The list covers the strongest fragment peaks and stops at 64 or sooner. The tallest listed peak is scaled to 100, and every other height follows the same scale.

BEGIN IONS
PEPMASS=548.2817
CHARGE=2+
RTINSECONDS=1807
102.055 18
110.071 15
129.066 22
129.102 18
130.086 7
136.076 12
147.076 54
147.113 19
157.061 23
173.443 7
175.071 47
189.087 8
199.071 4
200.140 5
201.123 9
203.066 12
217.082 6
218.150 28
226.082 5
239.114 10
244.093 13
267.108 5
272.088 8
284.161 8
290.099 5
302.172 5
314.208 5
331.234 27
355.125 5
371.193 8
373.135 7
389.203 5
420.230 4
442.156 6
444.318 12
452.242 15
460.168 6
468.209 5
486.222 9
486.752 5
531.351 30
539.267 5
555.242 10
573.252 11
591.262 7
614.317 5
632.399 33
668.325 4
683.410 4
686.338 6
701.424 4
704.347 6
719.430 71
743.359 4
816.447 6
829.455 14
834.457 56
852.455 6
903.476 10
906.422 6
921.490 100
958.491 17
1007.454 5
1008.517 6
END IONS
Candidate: SSSDSTSLLAK, 99%
PTMs: none
Formula: C44H78N12O20
Monoisotopic mass: 1094.5455 Da
Precursor error: +3.0 ppm
Intensity explained: 71%
Cleavages seen: 10 of 10
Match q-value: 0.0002
From protein: Jerky protein homolog-like (JRKL, Q9Y4A0)
Taxon: Homo sapiens
Precursor neutral mass: 1094.549 Da
Residues the ladder does not order: none
Annotated peaks:
ion	m/z
y1-H2O	129.102
y1-NH3	130.086
a2	147.076
y1	147.113
b2-H2O	157.061
b2	175.071
int ST	189.087
y2-H2O	200.140
y2-NH3	201.123
int SD	203.066
y2	218.150
b3-H2O	244.093
int SSD-H2O	272.088
int TSL-H2O	284.161
int SSD	290.099
int TSL	302.172
y3-NH3	314.208
y3	331.234
int STSL	389.203
y4	444.318
y9-H2O 2+	452.242
y5	531.351
y6	632.399
y7-H2O	701.424
y7	719.430
y8-H2O	816.447
y8	834.457
y9-H2O	903.476
y9	921.490
y10	1008.517

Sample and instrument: Organism: Homo sapiens. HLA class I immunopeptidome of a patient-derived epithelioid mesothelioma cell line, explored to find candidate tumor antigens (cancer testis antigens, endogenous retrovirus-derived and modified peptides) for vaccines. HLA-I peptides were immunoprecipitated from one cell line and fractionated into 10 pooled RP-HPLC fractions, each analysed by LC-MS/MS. The workflow contained no protease digestion step. What were the spectra measured on? Orbitrap Fusion.